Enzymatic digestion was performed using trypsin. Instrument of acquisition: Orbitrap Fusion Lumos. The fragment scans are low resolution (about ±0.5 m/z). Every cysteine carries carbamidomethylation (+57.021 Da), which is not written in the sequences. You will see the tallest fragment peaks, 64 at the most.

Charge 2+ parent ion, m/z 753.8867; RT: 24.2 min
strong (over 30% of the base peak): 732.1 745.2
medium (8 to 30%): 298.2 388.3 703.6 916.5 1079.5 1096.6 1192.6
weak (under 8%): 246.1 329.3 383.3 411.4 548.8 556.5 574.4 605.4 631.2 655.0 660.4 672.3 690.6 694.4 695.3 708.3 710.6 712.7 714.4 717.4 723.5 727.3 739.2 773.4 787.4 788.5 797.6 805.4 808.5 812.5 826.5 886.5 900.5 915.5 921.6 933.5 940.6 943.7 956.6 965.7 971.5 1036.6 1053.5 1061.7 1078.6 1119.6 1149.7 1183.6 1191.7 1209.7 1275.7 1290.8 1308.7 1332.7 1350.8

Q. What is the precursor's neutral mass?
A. 1505.759 Da, i.e. (m/z − 1.00728) × 2.

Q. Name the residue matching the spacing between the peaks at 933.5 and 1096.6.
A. Spacing 163.1 -> tyrosine (Y), residue mass 163.1.

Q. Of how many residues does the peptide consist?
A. 14 residues.

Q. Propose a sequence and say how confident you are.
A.
  TPVIYQAGSSDRGR (prob. 99%)

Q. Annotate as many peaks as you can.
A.
298.2 b3+
383.3 a4+
388.3 y3+
411.4 b4+
548.8 y10++
556.5 b5-H2O+
574.4 b5+
605.4 y11++
655.0 y12++
660.4 y6-NH3+
703.6 y13++
717.4 y7-NH3+
745.2 precursor-H2O++
773.4 b7+
787.4 y8-H2O+
788.5 y8-NH3+
805.4 y8+
812.5 b8-H2O+
900.5 b9-NH3+
915.5 y9-H2O+
916.5 y9-NH3+
933.5 y9+
1078.6 y10-H2O+
1079.5 y10-NH3+
1096.6 y10+
1119.6 b11+
1191.7 y11-H2O+
1192.6 y11-NH3+
1209.7 y11+
1275.7 b12+
1290.8 y12-H2O+
1308.7 y12+
1332.7 b13+

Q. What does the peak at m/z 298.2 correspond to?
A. The identity of the m/z 298.2 peak is b3+: the first 3 residues (TPV), charge 1+.